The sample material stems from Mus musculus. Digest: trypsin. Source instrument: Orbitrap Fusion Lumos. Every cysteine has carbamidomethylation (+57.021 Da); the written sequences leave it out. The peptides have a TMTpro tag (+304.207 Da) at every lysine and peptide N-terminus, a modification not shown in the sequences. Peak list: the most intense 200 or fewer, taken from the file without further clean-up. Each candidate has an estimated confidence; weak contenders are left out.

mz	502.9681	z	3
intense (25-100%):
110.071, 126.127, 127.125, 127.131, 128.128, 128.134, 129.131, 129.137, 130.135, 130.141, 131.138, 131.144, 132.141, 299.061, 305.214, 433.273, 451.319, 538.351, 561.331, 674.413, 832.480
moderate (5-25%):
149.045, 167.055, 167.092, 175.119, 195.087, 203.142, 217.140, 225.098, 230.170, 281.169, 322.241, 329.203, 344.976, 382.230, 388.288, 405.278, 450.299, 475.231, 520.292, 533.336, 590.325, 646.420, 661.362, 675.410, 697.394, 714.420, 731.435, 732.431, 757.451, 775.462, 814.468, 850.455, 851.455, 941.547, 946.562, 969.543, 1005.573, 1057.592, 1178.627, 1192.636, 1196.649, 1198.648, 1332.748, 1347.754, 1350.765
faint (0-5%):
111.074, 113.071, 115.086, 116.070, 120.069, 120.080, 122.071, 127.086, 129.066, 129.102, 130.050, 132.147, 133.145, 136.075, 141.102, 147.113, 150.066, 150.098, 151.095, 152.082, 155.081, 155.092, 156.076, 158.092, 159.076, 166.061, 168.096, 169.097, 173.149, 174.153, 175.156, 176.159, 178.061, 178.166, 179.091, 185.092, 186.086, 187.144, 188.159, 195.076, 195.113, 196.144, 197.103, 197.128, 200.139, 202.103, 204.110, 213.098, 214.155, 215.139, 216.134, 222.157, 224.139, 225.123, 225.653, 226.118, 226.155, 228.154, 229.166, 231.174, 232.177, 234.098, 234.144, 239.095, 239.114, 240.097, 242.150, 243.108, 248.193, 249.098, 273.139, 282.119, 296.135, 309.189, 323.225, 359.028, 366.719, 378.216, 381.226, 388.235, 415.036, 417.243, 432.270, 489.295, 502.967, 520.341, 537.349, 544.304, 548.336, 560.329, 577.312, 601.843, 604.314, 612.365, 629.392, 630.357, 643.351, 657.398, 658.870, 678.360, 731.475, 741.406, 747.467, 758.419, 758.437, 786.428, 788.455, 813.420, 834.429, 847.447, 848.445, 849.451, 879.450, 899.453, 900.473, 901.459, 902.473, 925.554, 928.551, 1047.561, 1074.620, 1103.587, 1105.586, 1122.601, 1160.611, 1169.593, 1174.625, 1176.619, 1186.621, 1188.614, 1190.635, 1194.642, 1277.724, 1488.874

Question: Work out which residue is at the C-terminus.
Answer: Residue: lysine (K).

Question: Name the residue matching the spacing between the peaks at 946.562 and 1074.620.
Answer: The separation is 128.058, consistent with glutamine (Q) at residue mass 128.059.

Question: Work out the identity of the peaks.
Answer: 538.351: y2 | 561.331: b2 | 129.131: reporter | 132.141: reporter | 130.135: reporter | 127.131: reporter | 433.273: b1 | 128.134: reporter | 128.128: reporter | 110.071: immonium H | 129.137: reporter | 131.144: reporter | 127.125: reporter | 130.141: reporter | 131.138: reporter | 126.127: reporter | 832.480: b5 | 674.413: b3 | 451.319: y1 | 305.214: cleaved tag | 775.462: b4 | 732.431: y4 | 533.336: a2 | 167.092: int(GH-CO) | 675.410: b3 isotope | 646.420: a3 | 195.087: int(GH) | 814.468: b5-H2O | 941.547: a6 | 405.278: a1 | 329.203: y3-H2O++ | 714.420: y4-H2O | 946.562: y6 | 225.098: int(HS) | 969.543: b6 | 757.451: b4-H2O | 1057.592: y7-NH3 | 197.128: int(LT-H2O) | 520.341: y2-H2O | 747.467: a4 | 296.135: int(TGH) | 657.398: y3-H2O | 758.437: b4-NH3 | 366.719: y4++ | 502.967: precursor+++ | 417.243: y5++ | 544.304: b2-NH3 | 282.119: int(GHS) | 111.074: immonium H isotope | 132.147: reporter | 187.144: int(LT-CO) | 214.155: int(QL-CO) | 133.145: reporter | 242.150: int(QL) | 215.139: int(LT) | 197.103: int(HS-CO) | 1074.620: y7 | 928.551: y6-H2O | 159.076: int(TG) | 168.096: int(GH-CO) isotope

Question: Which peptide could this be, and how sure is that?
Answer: QQLTGHSK - 99%